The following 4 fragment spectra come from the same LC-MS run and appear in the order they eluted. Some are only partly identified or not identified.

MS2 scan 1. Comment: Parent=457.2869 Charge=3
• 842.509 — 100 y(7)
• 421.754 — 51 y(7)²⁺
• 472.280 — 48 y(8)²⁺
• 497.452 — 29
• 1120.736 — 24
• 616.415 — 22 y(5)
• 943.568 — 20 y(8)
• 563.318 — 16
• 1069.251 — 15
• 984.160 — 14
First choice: LITVTPETKVLR
How sure: 85%
Alternatives: n/a
Monoisotopic mass: 1368.8341 Da | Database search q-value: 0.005 | Observed mass: 1368.839 Da

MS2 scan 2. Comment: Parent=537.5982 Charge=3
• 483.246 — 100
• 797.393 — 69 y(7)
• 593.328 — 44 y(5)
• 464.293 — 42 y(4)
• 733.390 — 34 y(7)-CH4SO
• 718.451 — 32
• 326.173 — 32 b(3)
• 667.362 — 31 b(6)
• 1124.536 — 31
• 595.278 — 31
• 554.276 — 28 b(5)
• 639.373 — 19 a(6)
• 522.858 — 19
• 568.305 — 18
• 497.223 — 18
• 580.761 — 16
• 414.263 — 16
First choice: VPEVELM[+15.9949]GM[+15.9949]EGFIK
How sure: 90%
Alternatives: n/a
Monoisotopic mass: 1609.7732 Da | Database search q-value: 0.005 | Observed mass: 1609.773 Da

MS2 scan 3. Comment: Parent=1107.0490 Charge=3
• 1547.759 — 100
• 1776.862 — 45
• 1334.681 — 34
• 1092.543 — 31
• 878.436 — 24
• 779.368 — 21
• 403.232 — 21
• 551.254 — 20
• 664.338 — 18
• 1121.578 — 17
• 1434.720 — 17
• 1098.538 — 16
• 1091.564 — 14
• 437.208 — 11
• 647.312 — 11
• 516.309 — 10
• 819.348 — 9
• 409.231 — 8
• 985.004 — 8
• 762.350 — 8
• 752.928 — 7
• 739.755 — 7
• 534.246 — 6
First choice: not identified
Observed mass: 3318.125 Da

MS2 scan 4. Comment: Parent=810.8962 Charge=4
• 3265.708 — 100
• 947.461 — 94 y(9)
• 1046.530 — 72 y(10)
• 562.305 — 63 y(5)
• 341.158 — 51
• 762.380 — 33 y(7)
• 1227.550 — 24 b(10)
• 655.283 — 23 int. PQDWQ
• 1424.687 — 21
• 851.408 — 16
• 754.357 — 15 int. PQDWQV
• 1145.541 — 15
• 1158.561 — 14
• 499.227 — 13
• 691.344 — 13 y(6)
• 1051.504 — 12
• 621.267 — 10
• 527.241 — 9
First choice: VYTDETNKFEISIPQDWQVGQAEPNGFK
How sure: 90%
Alternatives: n/a
Monoisotopic mass: 3239.5411 Da | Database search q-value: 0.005 | Observed mass: 3239.556 Da

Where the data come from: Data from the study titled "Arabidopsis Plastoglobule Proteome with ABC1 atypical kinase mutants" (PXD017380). Source species: Arabidopsis thaliana. Proteins were digested with trypsin. Instrument used: Q Exactive.